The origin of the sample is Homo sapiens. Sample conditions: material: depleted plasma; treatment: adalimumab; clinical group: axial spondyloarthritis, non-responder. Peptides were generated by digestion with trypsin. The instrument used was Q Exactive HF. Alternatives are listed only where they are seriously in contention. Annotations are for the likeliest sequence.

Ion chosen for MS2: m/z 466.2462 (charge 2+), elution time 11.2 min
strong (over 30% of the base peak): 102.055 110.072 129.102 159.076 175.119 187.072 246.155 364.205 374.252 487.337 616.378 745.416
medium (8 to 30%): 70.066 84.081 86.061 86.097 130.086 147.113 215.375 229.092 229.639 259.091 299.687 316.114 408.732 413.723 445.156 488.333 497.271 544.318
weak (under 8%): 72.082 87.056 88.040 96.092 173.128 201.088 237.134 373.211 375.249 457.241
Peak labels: y1 +R (175.119), y2 +A (246.155), y3 +K (374.252), y4 +L (487.337), y5 +E (616.378), y6 +E (745.416), y6²⁺ (373.211), y7²⁺ +A (408.732), b2 +N[Deamidated]A (187.072), b3 +E (316.114), b4 +E (445.156), y5-H2O²⁺ (299.687), y6-H2O²⁺ (364.205), a1 (88.040), a2 (159.076), p-H2O²⁺ (457.241), int AE (201.088), int EE (259.091), Imm-K-NH3 (84.081), Imm-L/I (86.097), Imm-E (102.055)
Candidate peptides:
* N[Deamidated]AEELKAR [99%]
Chemical formula: C38H66N12O15 | Calculated mass: 930.4771 Da | Precursor error: +0.8 ppm | Share of listed intensity explained: 71% | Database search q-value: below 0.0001 | Source protein: Apolipoprotein A-IV (APOA4, P06727) | Residues: 248-255 | Species: Homo sapiens | Measured neutral mass: 930.478 Da | Order not fixed by the main ion series: none